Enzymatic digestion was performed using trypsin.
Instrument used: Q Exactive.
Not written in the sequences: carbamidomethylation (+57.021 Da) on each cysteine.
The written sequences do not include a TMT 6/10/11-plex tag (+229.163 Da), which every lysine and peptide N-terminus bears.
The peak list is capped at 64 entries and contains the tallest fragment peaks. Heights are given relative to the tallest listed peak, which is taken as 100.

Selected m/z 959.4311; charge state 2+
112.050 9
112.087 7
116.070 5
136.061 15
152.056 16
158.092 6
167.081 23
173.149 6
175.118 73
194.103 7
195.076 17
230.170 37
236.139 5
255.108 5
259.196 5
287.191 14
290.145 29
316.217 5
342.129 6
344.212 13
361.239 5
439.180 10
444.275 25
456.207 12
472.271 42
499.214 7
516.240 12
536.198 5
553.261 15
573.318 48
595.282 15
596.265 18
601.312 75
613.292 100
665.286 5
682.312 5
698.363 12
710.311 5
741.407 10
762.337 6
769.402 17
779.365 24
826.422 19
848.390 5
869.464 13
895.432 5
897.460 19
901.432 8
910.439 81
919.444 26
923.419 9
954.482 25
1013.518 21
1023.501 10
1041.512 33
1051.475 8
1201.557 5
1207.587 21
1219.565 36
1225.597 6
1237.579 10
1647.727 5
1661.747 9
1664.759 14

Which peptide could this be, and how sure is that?
GGQEPAGAGSPS[+79.9663]PPEDR (99%)

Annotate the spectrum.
{"y5+": 613.292, "parent-H3PO4++": 910.439, "b4+": 601.312, "y1+": 175.118, "a4+": 573.318, "b3+": 472.271, "intact tag": 230.170, "y13-H3PO4+": 1219.565, "b10+": 1041.512, "y2+": 290.145, "a3+": 444.275, "b9+": 954.482, "y7-H3PO4+": 779.365, "b12-H3PO4+": 1207.587, "a10+": 1013.518, "b7+": 826.422, "b8+": 897.460, "y5-NH3+": 596.265, "b6+": 769.402, "y5-H2O+": 595.282, "b1+": 287.191, "b2+": 344.212, "a8+": 869.464, "b5+": 698.363, "y4+": 516.240, "int(PPED)": 439.180, "a6+": 741.407, "b10-H2O+": 1023.501, "y9-H3PO4+": 923.419, "y11-H3PO4+": 1051.475, "y4-NH3+": 499.214, "immonium R-NH3": 112.087, "int(PED)": 342.129, "y1-NH3+": 158.092, "a2+": 316.217, "a1+": 259.196, "y6-H3PO4+": 682.312}

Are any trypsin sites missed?
Count: 0.

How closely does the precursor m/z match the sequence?
The theoretical value, m/z 959.4307, yields a relative error of +0.4 ppm.

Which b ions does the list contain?
b1, b2, b3, b4, b5, b6, b7, b8, b9 and b10.

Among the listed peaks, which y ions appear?
y1, y2, y4 and y5.